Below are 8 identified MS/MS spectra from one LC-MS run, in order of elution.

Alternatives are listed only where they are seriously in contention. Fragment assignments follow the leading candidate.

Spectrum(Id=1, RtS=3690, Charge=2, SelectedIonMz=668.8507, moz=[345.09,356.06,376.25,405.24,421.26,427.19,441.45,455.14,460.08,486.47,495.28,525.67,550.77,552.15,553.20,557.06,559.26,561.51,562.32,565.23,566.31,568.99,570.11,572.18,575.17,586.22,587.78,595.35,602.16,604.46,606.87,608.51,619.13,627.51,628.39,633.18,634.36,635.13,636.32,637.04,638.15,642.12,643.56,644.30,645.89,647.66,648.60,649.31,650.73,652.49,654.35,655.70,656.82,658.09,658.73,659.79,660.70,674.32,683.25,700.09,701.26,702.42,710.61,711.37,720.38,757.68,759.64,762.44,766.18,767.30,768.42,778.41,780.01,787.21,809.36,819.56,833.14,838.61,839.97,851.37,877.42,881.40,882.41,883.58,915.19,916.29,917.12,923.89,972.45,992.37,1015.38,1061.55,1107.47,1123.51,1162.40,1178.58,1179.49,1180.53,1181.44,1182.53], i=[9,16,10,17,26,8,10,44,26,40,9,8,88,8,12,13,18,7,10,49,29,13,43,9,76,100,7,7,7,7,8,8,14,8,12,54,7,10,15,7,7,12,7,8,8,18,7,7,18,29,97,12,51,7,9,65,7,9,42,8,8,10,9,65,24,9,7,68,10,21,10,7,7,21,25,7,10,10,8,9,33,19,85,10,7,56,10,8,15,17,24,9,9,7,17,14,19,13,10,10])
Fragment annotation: 421.26 -> y3, 762.44 -> y6, 877.42 -> y7, 992.37 -> y8, 345.09 -> b1, 460.08 -> b2, 575.17 -> b3, 674.32 -> b4, 787.21 -> b5, 916.29 -> b6, 1015.38 -> b7, 1162.40 -> b8, 557.06 -> b3-H2O, 659.79 -> precursor-H2O++, 917.12 -> b6 13C
Top hit: [TMT6plex]-DDDVIEVFR, probability 0.99
Monoisotopic mass: 1335.6873 Da | Measured neutral mass: 1335.687 Da

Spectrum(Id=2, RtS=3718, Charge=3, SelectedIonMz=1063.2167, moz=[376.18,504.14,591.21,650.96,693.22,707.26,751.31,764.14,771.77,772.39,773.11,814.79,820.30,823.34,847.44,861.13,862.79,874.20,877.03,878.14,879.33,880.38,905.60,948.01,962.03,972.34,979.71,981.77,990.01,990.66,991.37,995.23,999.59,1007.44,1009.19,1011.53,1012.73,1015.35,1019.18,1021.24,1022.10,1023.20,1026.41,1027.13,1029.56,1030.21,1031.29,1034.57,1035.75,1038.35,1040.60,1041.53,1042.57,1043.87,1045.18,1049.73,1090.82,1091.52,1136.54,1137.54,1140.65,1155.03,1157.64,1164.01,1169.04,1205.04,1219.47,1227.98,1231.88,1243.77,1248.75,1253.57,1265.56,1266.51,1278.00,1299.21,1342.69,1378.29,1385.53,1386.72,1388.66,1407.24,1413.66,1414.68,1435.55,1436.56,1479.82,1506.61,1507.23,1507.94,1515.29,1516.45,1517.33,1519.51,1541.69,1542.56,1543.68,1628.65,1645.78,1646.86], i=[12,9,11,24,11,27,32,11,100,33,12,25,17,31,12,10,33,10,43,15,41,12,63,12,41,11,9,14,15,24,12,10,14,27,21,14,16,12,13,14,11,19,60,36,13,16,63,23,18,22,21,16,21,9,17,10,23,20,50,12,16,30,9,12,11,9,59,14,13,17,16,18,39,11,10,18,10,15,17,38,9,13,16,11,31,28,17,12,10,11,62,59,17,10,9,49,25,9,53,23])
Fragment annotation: 376.18 -> y1, 591.21 -> y3, 751.31 -> y4, 879.33 -> y5, 1007.44 -> y6, 1136.54 -> y7, 1265.56 -> y8, 1435.55 -> y10, 1645.78 -> y12, 823.34 -> y12++, 1386.72 -> y23++, 847.44 -> b5, 650.96 -> b10++, 1413.66 -> b11, 771.77 -> b12++, 820.30 -> b13++, 877.03 -> b14++, 905.60 -> b15++, 962.03 -> b16++, 1026.41 -> b17++, 1091.52 -> b18++, 1155.03 -> b19++, 1219.47 -> b20++, 1299.21 -> b21++, 1342.69 -> b22++, 504.14 -> y2 or y6++, 880.38 -> y5 13C, 1137.54 -> y7 13C, 1266.51 -> y8 13C, 1414.68 -> b11 13C, 1436.56 -> y10 13C, 1646.86 -> y12 13C
Top hit: [TMT6plex]-WSSTRPEVAGIEPLGLEEQQC[Carbamidomethyl]SQK[TMT6plex], probability 0.99
Monoisotopic mass: 3186.6385 Da | Measured neutral mass: 3186.628 Da

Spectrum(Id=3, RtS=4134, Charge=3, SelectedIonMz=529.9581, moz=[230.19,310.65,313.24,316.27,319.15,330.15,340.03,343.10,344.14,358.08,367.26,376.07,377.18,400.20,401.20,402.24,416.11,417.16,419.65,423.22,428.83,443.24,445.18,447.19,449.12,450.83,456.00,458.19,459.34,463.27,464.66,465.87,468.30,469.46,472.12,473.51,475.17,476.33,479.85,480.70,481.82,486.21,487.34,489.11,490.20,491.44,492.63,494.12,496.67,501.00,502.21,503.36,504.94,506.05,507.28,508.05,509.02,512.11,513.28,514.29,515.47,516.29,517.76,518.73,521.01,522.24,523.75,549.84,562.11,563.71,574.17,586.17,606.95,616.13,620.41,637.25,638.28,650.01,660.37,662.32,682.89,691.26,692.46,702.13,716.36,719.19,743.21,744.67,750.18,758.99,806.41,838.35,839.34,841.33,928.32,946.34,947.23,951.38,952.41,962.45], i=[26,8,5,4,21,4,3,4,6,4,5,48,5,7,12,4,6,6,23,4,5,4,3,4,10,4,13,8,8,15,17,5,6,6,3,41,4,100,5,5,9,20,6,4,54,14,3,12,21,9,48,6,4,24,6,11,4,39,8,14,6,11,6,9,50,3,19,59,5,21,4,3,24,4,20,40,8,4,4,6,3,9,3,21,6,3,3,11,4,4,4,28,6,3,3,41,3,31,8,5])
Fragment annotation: 490.20 -> y2, 637.25 -> y3, 319.15 -> y3++, 449.12 -> y5++, 514.29 -> y6++, 562.11 -> b3, 691.26 -> b4, 838.35 -> b5, 419.65 -> b5++, 951.38 -> b6, 476.33 -> b6++, 549.84 -> b7++, 606.95 -> b8++, 376.07 -> y1 or y4++, 638.28 -> y3 13C, 692.46 -> b4 13C, 839.34 -> b5 13C, 952.41 -> b6 13C
Top hit: [TMT6plex]-SNMEFLFNK[TMT6plex], probability 0.99
Monoisotopic mass: 1586.8532 Da | Measured neutral mass: 1586.852 Da

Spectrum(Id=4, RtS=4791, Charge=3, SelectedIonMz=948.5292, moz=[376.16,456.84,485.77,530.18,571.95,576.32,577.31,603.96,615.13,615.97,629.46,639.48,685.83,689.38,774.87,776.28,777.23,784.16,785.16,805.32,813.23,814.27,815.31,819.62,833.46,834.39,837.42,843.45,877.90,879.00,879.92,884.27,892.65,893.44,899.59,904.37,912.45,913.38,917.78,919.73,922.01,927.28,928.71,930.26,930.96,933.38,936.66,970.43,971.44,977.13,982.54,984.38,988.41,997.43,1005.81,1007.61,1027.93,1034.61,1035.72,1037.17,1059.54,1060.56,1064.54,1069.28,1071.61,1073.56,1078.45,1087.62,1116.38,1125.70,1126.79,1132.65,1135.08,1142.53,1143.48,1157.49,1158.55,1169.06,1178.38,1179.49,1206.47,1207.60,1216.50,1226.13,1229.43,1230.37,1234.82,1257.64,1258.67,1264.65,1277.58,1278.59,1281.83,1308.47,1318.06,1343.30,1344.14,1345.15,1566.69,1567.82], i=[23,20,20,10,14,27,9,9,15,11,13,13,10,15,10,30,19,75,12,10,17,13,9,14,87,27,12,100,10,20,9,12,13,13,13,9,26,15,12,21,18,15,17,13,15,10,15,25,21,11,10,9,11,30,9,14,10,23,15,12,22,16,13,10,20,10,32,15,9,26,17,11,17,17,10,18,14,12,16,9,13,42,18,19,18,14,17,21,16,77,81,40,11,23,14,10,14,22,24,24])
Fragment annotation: 376.16 -> y1, 576.32 -> y3, 689.38 -> y4, 833.46 -> y6, 970.43 -> y7, 1071.61 -> y8, 1142.53 -> y9, 571.95 -> y9++, 1257.64 -> y10, 629.46 -> y10++, 685.83 -> y11++, 784.16 -> y13++, 819.62 -> y14++, 1264.65 -> y22++, 843.45 -> y22+++, 912.45 -> b7, 1059.54 -> b8, 1206.47 -> b9, 1277.58 -> b10, 1034.61 -> b18++, 1078.45 -> b19++, 1234.82 -> b22++, 577.31 -> y3 13C, 834.39 -> y6 13C, 913.38 -> b7 13C, 1060.56 -> b8 13C, 1143.48 -> y9 13C, 1258.67 -> y10 13C, 1278.59 -> b10 13C
Top hit: [TMT6plex]-SPPSSQVFFAPVLDATHGSLSLK[TMT6plex], probability 0.99
Monoisotopic mass: 2842.5635 Da | Measured neutral mass: 2842.566 Da

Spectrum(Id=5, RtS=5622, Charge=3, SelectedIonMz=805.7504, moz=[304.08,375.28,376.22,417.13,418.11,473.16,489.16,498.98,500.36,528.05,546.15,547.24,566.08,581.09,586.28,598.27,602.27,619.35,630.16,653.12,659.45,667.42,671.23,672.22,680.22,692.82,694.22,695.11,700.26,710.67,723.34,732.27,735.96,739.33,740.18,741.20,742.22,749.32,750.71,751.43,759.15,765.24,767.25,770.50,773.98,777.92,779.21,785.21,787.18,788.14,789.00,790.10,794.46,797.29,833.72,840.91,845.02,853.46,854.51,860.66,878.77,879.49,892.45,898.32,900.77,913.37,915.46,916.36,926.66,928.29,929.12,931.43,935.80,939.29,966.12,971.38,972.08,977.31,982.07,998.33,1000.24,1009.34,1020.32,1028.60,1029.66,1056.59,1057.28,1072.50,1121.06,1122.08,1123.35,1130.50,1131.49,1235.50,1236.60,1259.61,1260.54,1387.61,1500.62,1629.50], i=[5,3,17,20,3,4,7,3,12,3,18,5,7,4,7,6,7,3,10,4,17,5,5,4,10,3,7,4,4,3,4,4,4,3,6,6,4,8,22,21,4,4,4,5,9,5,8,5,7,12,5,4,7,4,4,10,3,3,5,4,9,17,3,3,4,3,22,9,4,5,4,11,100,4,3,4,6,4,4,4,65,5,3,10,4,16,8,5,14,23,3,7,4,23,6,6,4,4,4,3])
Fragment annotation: 304.08 -> y2, 417.13 -> y3, 546.15 -> y4, 659.45 -> y5, 915.46 -> y7, 1028.60 -> y8, 671.23 -> b4, 500.36 -> b7++, 1130.50 -> b8, 1259.61 -> b9, 630.16 -> b9++, 1387.61 -> b10, 1500.62 -> b11, 750.71 -> b11++, 878.77 -> b13++, 935.80 -> b14++, 1000.24 -> b15++, 1056.59 -> b16++, 1121.06 -> b17++, 418.11 -> y3 13C, 547.24 -> y4 13C, 916.36 -> y7 13C, 1029.66 -> y8 13C, 1131.49 -> b8 13C, 1260.54 -> b9 13C
Top hit: [TMT6plex]-EQALQEAMEQLQQLELER, probability 0.90
Monoisotopic mass: 2414.2314 Da | Measured neutral mass: 2414.229 Da

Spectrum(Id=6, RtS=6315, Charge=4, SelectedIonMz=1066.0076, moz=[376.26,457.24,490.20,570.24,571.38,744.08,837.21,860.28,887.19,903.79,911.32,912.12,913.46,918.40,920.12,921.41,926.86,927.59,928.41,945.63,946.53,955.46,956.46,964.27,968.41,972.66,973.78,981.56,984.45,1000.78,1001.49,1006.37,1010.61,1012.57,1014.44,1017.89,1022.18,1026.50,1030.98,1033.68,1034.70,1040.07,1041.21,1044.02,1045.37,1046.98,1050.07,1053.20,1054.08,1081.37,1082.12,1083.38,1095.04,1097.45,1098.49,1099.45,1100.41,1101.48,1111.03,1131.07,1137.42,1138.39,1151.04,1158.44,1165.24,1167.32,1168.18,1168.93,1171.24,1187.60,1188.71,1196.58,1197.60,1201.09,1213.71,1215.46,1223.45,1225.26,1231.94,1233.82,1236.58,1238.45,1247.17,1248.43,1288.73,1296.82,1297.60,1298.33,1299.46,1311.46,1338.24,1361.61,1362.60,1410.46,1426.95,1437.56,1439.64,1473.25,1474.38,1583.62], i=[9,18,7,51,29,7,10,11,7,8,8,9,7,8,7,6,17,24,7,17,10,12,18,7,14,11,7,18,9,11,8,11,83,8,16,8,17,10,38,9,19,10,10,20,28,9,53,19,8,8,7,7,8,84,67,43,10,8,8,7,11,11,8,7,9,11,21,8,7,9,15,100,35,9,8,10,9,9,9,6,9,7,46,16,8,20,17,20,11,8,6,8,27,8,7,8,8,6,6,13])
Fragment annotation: 376.26 -> y1, 490.20 -> y2, 837.21 -> y5, 984.45 -> y6, 1361.61 -> y22++, 457.24 -> b2, 570.24 -> b3, 911.32 -> b6, 968.41 -> b7, 1097.45 -> b8, 1022.18 -> b17++, 1223.45 -> b21++, 1081.37 -> y7-NH3, 1158.44 -> y18-H2O++
Top hit: [TMT6plex]-NILPDEGEPTDEETTGDISDSMDFVLLNFAEM[Oxidation]NK[TMT6plex], probability 0.90
Monoisotopic mass: 4260.0020 Da | Measured neutral mass: 4260.001 Da

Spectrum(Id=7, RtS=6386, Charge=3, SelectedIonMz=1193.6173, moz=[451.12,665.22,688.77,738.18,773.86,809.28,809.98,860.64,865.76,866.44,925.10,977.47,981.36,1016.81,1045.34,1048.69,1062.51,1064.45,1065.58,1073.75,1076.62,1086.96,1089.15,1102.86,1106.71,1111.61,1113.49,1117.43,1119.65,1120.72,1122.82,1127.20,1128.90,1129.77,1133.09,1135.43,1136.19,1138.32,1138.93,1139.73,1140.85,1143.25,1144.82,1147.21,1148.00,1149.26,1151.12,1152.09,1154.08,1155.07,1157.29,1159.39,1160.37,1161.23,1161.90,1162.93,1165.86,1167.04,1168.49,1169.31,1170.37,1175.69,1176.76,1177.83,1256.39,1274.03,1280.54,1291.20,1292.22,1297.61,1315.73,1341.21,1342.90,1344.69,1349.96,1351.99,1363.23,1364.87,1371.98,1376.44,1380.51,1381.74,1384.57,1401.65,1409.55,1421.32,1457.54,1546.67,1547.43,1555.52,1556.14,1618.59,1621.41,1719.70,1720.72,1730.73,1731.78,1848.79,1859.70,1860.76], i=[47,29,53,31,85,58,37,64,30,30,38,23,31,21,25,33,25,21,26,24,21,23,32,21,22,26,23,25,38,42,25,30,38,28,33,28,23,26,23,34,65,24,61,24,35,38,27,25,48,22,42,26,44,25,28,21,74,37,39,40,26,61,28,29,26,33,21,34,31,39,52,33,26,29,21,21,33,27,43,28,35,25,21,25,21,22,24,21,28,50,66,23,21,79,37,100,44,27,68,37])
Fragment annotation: 451.12 -> y3, 665.22 -> y5, 977.47 -> y8, 1719.70 -> y15, 860.64 -> y15++, 1848.79 -> y16, 925.10 -> y16++, 981.36 -> y17++, 1016.81 -> y18++, 1376.44 -> b10, 1730.73 -> b14, 1859.70 -> b15, 1086.96 -> b18++, 1144.82 -> b19++, 1621.41 -> b28++, 1135.43 -> b19-H2O++, 1457.54 -> b25++ or b11-H2O, 1546.67 -> b12 or y28++, 1720.72 -> y15 13C, 1731.78 -> b14 13C, 1860.76 -> b15 13C
Top hit: [TMT6plex]-QEEAFTLAQEVAALEPTDDNSLQALTILYR, probability 0.90
Monoisotopic mass: 3577.8355 Da | Measured neutral mass: 3577.830 Da

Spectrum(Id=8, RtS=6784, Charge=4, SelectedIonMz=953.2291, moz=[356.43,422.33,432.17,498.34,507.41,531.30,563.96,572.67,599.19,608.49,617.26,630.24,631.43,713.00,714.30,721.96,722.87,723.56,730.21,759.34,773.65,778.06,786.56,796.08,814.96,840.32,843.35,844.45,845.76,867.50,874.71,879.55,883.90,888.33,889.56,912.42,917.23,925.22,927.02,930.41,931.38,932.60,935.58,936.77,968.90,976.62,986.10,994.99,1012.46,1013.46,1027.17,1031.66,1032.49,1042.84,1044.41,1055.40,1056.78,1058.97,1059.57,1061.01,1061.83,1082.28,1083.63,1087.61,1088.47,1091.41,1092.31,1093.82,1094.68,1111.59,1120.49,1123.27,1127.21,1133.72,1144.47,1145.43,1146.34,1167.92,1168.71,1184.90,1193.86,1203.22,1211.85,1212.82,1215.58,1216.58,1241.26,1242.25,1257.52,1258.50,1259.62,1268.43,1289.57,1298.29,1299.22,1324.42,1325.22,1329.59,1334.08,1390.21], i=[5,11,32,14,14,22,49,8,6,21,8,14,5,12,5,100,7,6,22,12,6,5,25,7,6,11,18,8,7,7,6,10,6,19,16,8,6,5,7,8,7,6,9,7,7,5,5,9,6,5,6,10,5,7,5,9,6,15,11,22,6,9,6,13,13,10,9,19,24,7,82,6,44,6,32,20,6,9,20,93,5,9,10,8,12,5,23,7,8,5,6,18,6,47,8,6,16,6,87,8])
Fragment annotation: 432.17 -> y3, 531.30 -> y4, 630.24 -> y5, 759.34 -> y6, 888.33 -> y7, 1087.61 -> y9, 1144.47 -> y10, 1257.52 -> y11, 1027.17 -> y18++, 1091.41 -> y19++, 1120.49 -> y20++, 1184.90 -> y21++, 1241.26 -> y22++, 1298.29 -> y23++, 1390.21 -> y25++, 617.26 -> b5, 730.21 -> b6, 843.35 -> b7, 930.41 -> b8, 1031.66 -> b9, 1215.58 -> b11, 1329.59 -> b12, 721.96 -> b13++, 1167.92 -> b21++, 1211.85 -> b22++, 599.19 -> b5-H2O, 1058.97 -> b19-H2O++, 1334.08 -> b24++ or y24++, 631.43 -> y5 13C, 844.45 -> b7 13C, 1032.49 -> b9 13C, 1145.43 -> y10 13C, 1216.58 -> b11 13C, 1258.50 -> y11 13C
Top hit: [TMT6plex]-ASGATILSTLANLEGEETFEASMLGQAEEVVQER, probability 0.99
Monoisotopic mass: 3808.8880 Da | Measured neutral mass: 3808.887 Da

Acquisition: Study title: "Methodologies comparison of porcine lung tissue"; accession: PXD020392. The biological material was derived from Sus scrofa domesticus. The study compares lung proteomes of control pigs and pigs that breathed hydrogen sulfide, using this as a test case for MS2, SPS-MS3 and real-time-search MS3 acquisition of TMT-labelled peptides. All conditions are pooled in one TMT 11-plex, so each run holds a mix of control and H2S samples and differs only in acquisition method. Sample details: material: lung tissue; tmt mix: control and hydrogen sulfide inhalation lung samples; fraction: fraction 4. Proteolysis was carried out with trypsin. How were the spectra acquired? On Orbitrap Fusion Lumos, using CID. Expect fragment mass errors of up to 0.5 m/z.